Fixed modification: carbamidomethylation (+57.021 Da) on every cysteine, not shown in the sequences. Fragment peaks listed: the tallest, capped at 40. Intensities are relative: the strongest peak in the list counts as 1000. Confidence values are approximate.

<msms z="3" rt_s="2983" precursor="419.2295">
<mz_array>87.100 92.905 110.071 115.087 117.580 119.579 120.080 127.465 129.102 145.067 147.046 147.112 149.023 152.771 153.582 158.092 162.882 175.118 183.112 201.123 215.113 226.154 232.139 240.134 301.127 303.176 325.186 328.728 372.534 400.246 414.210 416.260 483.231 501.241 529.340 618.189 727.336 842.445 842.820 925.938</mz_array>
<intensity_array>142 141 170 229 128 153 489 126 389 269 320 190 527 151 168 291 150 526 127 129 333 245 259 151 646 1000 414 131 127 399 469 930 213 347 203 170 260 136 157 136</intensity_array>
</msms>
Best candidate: YHLSPEILAGR (99%)
PTMs: none; Calculated mass: 1254.6721 Da; Mass error: -4.3 ppm; Explained intensity: 51%; Bonds covered: 8 of 10; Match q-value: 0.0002; Protein: DNA 3'-5' helicase (NITMOv2_2264, A0A0K2GCJ6); Species: Nitrospira moscoviensis; Precursor neutral mass: 1254.667 Da
Interpreted peaks: 303.176: y3; 416.260: y4; 301.127: b2; 175.118: y1; 414.210: b3; 501.241: b4; 215.113: y2-NH3; 158.092: y1-NH3; 727.336: b6; 232.139: y2; 483.231: b4-H2O; 529.340: y5; 110.071: immonium H; 201.123: int LS; 183.112: int LS-H2O

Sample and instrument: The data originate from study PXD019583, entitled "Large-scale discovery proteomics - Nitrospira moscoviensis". The sample was obtained from Nitrospira moscoviensis. Sample details: run type: fraction series; strain: M-1; genome: NZ_CP011801.1; material: cells; medium: NOB mineral salts medium with nitrite; setting: membrane bioreactor, steady state; extract: soluble protein fraction, high pH reversed-phase fractionated; fraction: high pH fraction 5. Digestion of the proteins employed trypsin. Tandem mass spectra were obtained on Q Exactive.